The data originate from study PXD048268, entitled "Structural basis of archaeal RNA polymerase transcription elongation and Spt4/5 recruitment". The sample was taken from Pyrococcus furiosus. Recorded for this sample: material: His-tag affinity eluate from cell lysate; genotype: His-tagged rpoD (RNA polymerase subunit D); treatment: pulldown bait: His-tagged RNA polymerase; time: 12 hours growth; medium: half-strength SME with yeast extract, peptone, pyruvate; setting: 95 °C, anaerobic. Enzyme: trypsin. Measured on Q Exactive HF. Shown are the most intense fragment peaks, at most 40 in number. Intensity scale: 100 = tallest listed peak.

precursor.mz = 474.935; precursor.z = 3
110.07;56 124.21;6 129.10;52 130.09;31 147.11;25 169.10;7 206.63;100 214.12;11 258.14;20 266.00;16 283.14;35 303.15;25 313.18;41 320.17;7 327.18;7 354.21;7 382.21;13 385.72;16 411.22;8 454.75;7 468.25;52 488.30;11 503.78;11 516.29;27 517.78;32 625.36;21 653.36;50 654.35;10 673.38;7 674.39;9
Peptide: YRPVHPANVLEK - 99%
Mods: none | Elemental formula: C65H103N19O17 | Monoisotopic mass: 1421.7779 Da | Intensity explained: 73% | Bond coverage: 9 of 11 | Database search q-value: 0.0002 | Species: Pyrococcus furiosus | Observed mass: 1421.783 Da
Peak identities:
ion	m/z
immonium H	110.07
y1-H2O	129.10
y1-NH3	130.09
y1	147.11
PA internal	169.10
NV internal	214.12
y2-H2O	258.14
PAN internal	283.14
b2-NH3	303.15
b2	320.17
b5^2	327.18
PANV internal	382.21
y7^2	385.72
b7^2	411.22
b8^2	468.25
y4	488.30
y9^2	503.78
b4	516.29
b9^2	517.78
a5	625.36
b5	653.36
y6	673.38